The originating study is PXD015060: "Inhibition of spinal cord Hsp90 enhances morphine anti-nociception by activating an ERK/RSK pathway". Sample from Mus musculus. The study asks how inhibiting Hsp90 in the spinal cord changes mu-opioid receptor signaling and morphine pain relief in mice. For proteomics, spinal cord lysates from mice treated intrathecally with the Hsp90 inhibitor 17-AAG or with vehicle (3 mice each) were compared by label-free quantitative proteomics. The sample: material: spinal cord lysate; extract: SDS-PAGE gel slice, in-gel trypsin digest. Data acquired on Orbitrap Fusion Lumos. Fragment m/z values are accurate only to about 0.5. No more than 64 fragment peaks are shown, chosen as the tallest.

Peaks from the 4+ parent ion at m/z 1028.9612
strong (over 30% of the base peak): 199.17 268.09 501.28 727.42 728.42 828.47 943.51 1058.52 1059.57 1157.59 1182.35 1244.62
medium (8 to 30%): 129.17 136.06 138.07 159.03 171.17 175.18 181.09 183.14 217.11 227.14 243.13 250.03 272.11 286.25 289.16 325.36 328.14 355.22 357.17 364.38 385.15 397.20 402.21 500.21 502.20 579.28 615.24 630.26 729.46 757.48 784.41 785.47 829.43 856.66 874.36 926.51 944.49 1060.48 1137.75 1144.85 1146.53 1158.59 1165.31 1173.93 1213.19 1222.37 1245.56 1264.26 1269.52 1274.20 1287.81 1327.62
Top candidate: ESESEAKLDGETAS[+79.9663]DSESRAETAPLPTSVDDTPEVLNR [outside chance] / ESESEAKLDGETASDS[+79.9663]ESRAETAPLPTSVDDTPEVLNR [outside chance] / ESESEAKLDGET[+79.9663]ASDSESRAETAPLPTSVDDTPEVLNR [outside chance] / ESESEAKLDGETASDSES[+79.9663]RAETAPLPTSVDDTPEVLNR [outside chance]
The site of the modification is ambiguous.
Peak labels (top candidate):
175.18: y1
199.17: b2-H2O
217.11: b2
272.11: y2-NH3
289.16: y2
328.14: b3-H2O
364.38: y6++
402.21: y3
501.28: y4
579.28: y10++ or b11-H2O++
615.24: b6-H2O
727.42: y6
728.42: y6 isotope
828.47: y7
829.43: y7 isotope
874.36: b8 or b17-H3PO4++
926.51: y8-NH3
943.51: y8
944.49: y8 isotope
1058.52: y9
1059.57: y9 isotope
1144.85: b21++
1146.53: b22-H3PO4++
1157.59: y10
1158.59: y10 isotope
1182.35: b23-H3PO4++
1244.62: y11
1245.56: y11 isotope